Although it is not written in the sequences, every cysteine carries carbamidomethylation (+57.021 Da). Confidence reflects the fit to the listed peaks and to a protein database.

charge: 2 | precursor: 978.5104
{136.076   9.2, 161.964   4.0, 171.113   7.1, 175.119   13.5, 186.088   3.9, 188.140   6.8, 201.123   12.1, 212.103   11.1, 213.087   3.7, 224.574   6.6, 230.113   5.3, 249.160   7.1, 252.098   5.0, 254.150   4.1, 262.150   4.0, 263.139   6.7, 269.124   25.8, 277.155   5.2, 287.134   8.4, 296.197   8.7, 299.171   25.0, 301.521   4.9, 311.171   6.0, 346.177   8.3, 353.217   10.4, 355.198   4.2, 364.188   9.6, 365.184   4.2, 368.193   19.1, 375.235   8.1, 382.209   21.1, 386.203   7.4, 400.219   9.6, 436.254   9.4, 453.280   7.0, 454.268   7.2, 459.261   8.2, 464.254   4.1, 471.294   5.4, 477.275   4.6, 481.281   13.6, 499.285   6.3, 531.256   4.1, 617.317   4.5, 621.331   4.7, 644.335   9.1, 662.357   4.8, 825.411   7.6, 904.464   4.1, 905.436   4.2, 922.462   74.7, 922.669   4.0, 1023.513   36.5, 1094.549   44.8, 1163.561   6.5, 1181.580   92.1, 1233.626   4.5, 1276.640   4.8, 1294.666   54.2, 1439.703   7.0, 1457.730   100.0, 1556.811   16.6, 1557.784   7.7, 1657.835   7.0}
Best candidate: IGQTVYLSATPGTYELSR [0.99]
PTMs: none | Molecular formula: C87H138N22O29 | Matched intensity: 81% | Bond coverage: 13 of 17 | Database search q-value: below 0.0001 | From protein: UvrABC system protein B (uvrB, A0ABY6I3G2) | Organism: Streptomyces peucetius | Order not shown by the fragments: I1-G2, G12-E15
Peak annotations: 175.119: y(1) | 262.150: y(2) | 375.235: y(3) | 825.411: y(7) | 922.462: y(8) | 1023.513: y(9) | 1094.549: y(10) | 1181.580: y(11) | 1294.666: y(12) | 1457.730: y(13) | 1556.811: y(14) | 1657.835: y(15) | 171.113: b(2) | 299.171: b(3) | 400.219: b(4) | 499.285: b(5) | 662.357: b(6) | 905.436: y(8)-NH3 | 1163.561: y(11)-H2O | 1276.640: y(12)-H2O | 1439.703: y(13)-H2O | 382.209: b(4)-H2O | 481.281: b(5)-H2O | 644.335: b(6)-H2O | 471.294: a(5) | 186.088: int. GQ | 201.123: int. TV | 212.103: int. QT-H2O | 230.113: int. QT | 249.160: int. YL-CO | 263.139: int. VY | 269.124: int. GQT-H2O | 277.155: int. YL | 287.134: int. GQT | 346.177: int. TVY-H2O | 364.188: int. TVY | 386.203: int. GQTV | 136.076: Imm-Y

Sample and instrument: In terms of species, the sample is from Streptomyces peucetius subsp. caesius. The digest was prepared with trypsin. Fragmentation by HCD; spectra measured on Q Exactive HF.